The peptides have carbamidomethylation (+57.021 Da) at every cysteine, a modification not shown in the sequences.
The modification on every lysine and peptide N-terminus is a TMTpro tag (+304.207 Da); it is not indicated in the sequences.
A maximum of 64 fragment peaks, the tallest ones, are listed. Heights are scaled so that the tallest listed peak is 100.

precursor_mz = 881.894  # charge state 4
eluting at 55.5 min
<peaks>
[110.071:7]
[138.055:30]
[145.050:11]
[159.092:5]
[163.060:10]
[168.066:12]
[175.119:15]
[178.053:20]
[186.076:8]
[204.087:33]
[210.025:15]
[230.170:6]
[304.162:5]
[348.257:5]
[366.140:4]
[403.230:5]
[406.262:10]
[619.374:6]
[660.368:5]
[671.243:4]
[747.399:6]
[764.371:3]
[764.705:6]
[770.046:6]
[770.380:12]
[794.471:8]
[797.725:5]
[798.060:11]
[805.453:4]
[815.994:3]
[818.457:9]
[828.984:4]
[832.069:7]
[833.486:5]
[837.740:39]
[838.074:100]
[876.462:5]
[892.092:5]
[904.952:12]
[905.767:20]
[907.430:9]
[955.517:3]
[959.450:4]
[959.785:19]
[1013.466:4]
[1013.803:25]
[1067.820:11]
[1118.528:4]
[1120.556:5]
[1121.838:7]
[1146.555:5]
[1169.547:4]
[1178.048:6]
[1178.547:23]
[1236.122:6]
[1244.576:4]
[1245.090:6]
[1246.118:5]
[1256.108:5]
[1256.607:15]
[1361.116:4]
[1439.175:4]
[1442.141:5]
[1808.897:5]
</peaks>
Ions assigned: Y1+++ isotope (838.074) | Y1+++ (837.740) | HexNAc oxonium (204.087) | HexNAc fragment oxonium (138.055) | y1 (175.119) | Y1++ isotope (1256.607) | HexNAc-2H2O oxonium (168.066) | Y0+++ isotope (770.380) | HexNAc-H2O oxonium (186.076) | b4 (619.374) | Y0+++ (770.046) | Y1++ (1256.108) | immonium W (159.092) | y2 (304.162) | b5 (805.453) | Y3+++ (959.450) | Y4+++ (1013.466) | HexHexNAc oxonium (366.140)
Leading candidate: GGSLWLN[Glycan:HexNAc2Hex5]CSTNCPRPER
Confidence in the match: 90%
Modifications: an N-glycan of composition HexNAc2Hex5 on N7
Molecular formula: C136[13C]7H231N31[15N]2O65S2
Theoretical neutral mass: 3523.5402 Da
Intensity explained: 46%
Backbone bonds with an ion: 4 of 16
Source protein: Intercellular adhesion molecule 5 (Icam5, Q60625)
Location: 48-64
Species: Mus musculus
Observed mass: 3523.547 Da
Residues the ladder does not order: G1-L4, L6-P15

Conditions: The study covers Acyrthosiphon pisum and Mus musculus. Recorded for this sample: material: tissue membrane protein fraction (pooled TMT mix of six tissues); tmt channels: kidney, heart, brain, liver, brown adipose tissue, white adipose tissue (2 replicates each), tissue mixture; extract: SDC-ACE enriched de-palmitoylated peptides; method: TMTpro labelling, high pH RP fractionation, Orbitrap Exploris 480, HCD; fraction: high pH fraction 05. The proteins underwent trypsin digestion. Fragmented by HCD.